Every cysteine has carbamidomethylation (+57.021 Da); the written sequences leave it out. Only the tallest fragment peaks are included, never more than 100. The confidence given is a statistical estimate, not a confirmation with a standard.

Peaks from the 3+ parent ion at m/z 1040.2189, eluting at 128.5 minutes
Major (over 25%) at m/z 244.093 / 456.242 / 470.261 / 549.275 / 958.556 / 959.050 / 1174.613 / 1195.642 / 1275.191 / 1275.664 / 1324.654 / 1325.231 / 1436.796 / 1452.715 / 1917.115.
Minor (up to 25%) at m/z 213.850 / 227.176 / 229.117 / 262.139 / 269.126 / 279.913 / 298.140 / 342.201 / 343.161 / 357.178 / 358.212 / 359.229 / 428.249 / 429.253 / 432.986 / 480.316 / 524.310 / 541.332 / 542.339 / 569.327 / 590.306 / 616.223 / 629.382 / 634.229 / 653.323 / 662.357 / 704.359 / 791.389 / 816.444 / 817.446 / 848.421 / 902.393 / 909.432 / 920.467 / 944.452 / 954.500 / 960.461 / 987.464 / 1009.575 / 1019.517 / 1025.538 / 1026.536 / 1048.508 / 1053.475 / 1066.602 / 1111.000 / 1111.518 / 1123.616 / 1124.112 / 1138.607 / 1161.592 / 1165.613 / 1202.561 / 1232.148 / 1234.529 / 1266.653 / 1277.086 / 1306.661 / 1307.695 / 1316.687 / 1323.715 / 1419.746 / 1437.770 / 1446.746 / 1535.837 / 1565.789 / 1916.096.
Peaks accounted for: 262.139: y2 +DK | 590.306: y6 | 704.359: y7 +N | 817.446: y8 +L | 954.500: y9 +H | 1025.538: y10 +A | 1138.607: y11 +L | 1195.642: y12 +G | 1323.715: y13 +Q | 662.357: y13^2 | 1436.796: y14 +L | 1535.837: y15 +V | 1916.096: y19 | 958.556: y19^2 | 1066.602: y21^2 +N(deam)T | 1124.112: y22^2 +D | 1174.613: y23^2 +T | 1232.148: y24^2 +D | 1275.664: y25^2 +S | 1446.746: y28^2 +DQV | 227.176: b2 +IL | 342.201: b3 +D | 470.261: b4 +Q | 569.327: b5 +V | 987.464: b9 | 1306.661: y13-17 | 1419.746: y14-17 | 816.444: y16-17^2 | 1165.613: y23-18^2 | 1266.653: y25-18^2 | 1316.687: y26-17^2 | 1565.789: b15-18 | 541.332: a5 | 229.117: int(LD) | 244.093: int(DQ) | 343.161: int(DQV) | 357.178: int(LDQ) | 456.242: int(LDQV) | 480.316: int(PGLLV) | 959.050: y19^2+i | 1026.536: y10+i | 1917.115: y19+i
Matches: {"ILDQVSDTDN(deam)TPGLLVLQGLAHLNTGAVDK": "55%", "ILDQVSDTDNTPGLLVLQGLAHLNTGAVDK picked at isotope +1": "20%"}
The 1 Da shift has two readings: isotope or deamidation.
Observed mass: 3117.635 Da

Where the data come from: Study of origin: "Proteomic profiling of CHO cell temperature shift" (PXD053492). The sample originates from Cricetulus griseus. Conditions of this sample: strain: CHO-K1 (monoclonal antibody producing); material: cells; medium: SFM-II; treatment: 37 °C (no shift). The sample was digested using trypsin. Fragmentation: HCD; instrument: Orbitrap Eclipse.